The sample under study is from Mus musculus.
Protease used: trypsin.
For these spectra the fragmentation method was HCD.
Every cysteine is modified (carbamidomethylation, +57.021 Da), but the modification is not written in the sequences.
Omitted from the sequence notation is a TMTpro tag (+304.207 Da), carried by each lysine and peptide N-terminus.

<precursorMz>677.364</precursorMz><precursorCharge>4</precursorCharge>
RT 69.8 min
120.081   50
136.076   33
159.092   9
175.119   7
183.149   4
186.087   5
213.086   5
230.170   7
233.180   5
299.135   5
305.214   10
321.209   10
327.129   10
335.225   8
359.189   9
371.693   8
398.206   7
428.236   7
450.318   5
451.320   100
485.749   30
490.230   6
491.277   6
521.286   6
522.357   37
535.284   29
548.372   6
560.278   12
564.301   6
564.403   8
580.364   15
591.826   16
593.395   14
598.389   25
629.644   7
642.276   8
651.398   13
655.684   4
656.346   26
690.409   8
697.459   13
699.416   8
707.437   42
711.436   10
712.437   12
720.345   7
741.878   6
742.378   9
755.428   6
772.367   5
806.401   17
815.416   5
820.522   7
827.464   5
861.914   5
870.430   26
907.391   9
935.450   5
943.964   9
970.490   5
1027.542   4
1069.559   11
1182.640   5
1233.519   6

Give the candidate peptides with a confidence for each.
GEHNIDVLEGNEQFINAAK, 0.99

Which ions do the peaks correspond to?
120.081	immonium F
186.087	internal NA
305.214	tag ion
371.693	b4^2
428.236	b5^2
451.320	y1
485.749	b6^2
491.277	b2
522.357	y2
535.284	b7^2
591.826	b8^2
593.395	y3
656.346	b9^2
690.409	y4-NH3
707.437	y4
741.878	b11^2
742.378	b4
806.401	b12^2
820.522	y5
861.914	b13-NH3^2
870.430	b13^2
935.450	b14-NH3^2
943.964	b14^2
970.490	b6
1069.559	b7
1182.640	b8

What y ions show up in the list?
y1, y2, y3, y4 and y5.

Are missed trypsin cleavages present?
No.

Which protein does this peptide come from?
Trypsin (P00761, Sus scrofa), residues 59 to 77.